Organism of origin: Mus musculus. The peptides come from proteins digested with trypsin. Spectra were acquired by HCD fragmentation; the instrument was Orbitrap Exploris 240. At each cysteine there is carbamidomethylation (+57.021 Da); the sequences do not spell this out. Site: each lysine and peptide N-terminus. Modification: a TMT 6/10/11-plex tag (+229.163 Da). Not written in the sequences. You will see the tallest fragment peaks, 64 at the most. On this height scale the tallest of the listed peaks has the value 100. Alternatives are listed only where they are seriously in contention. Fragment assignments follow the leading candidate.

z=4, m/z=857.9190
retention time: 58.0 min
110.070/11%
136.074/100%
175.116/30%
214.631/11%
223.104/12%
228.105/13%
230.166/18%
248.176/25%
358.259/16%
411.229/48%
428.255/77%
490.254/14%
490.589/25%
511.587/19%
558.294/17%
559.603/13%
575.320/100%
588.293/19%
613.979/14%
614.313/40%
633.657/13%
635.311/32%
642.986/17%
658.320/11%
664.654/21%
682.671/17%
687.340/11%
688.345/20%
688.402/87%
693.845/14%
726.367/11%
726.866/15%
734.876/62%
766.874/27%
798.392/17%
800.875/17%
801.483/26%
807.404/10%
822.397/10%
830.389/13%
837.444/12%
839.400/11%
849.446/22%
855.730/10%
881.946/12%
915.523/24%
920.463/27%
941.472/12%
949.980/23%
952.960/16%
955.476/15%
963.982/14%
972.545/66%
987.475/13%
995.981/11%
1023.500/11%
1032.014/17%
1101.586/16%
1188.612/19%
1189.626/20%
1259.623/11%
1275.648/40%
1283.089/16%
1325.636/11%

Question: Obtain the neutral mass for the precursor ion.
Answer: 3427.647 Da, the result of (m/z minus 1.00728) times 4.

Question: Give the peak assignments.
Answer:
- y_1, 175.12
- y_4, 428.26
- y_4^2, 214.63
- y_5, 575.32
- y_6, 688.40
- y_7, 801.48
- y_8, 915.52
- y_9, 972.55
- y_10, 1101.59
- y_11, 1188.61
- y_12, 1275.65
- b_11^2, 766.87
- b_11^3, 511.59
- b_13^3, 559.60
- b_15^3, 635.31
- b_16^2, 995.98
- y_4-17, 411.23
- y_5-17, 558.29
- b_13-17^2, 830.39
- immonium Y, 136.07
- whole tag, 230.17

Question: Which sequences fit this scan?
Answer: M(ox)VRQPSRESTDGSINSYSSEGNLIFPGVR (99%)

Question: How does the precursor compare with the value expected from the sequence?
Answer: The calculated m/z is 857.9321, so the error is -15.3 ppm.

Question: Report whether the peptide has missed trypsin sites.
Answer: 2 in total, after R3 and R7.